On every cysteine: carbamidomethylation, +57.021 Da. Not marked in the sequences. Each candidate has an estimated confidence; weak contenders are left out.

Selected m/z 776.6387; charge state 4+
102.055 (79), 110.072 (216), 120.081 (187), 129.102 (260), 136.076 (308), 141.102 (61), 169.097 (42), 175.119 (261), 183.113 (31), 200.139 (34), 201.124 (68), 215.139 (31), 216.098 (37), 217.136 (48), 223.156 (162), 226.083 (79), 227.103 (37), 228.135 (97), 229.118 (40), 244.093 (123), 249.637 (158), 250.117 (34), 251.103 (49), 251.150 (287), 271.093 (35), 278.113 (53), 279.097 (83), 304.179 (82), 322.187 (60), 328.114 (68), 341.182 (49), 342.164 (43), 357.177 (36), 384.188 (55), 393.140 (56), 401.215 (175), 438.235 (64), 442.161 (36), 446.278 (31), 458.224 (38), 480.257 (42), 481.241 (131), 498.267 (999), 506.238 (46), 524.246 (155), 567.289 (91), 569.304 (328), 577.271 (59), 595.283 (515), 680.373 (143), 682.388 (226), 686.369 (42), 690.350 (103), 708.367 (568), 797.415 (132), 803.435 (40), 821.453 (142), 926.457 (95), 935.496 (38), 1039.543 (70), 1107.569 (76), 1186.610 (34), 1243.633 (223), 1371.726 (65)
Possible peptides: {"HLASDAIINENYDYLKGFLEDLAPPER": 0.99}
Modified residues: none
Monoisotopic mass: 3102.5298 Da
Precursor error: -1.3 ppm
Explained intensity: 89%
Annotated peaks: 102.055 = imm. E; 110.072 = imm. H; 120.081 = imm. F; 136.076 = imm. Y; 141.102 = int. AP-CO; 169.097 = int. AP; 175.119 = y1; 200.139 = int. IN-CO; 201.124 = int. DL-CO; 216.098 = int. NE-CO; 223.156 = a2; 226.083 = int. NE-H2O; 227.103 = int. PE; 228.135 = int. IN; 229.118 = int. DL; 244.093 = int. NE; 249.637 = y4(2+); 250.117 = int. NY-CO; 251.103 = int. YD-CO; 251.150 = b2; 278.113 = int. NY; 279.097 = int. YD; 304.179 = b3-H2O; 322.187 = b3; 357.177 = int. INE; 384.188 = y3-NH3; 393.140 = int. NYD; 401.215 = y3; 442.161 = int. YDY; 446.278 = int. LKGF; 480.257 = y4-H2O; 481.241 = y4-NH3; 498.267 = y4; 506.238 = b5-H2O; 524.246 = b5; 567.289 = a6; 569.304 = y5; 577.271 = b6-H2O; 595.283 = b6; 680.373 = a7; 682.388 = y6; 686.369 = y12(2+); 708.367 = b7; 797.415 = y7; 803.435 = b8-H2O; 821.453 = b8; 926.457 = y8; 935.496 = b9; 1039.543 = y9; 1186.610 = y10; 1243.633 = y11; 1371.726 = y12

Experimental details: Source organism: Homo sapiens. Conditions of this sample: material: peripheral blood mononuclear cells; treatment: inflammatory stimulation; extract: nuclear proteins; method: Q Exactive LC-MS/MS. The proteins underwent trypsin digestion. Fragmentation type: HCD.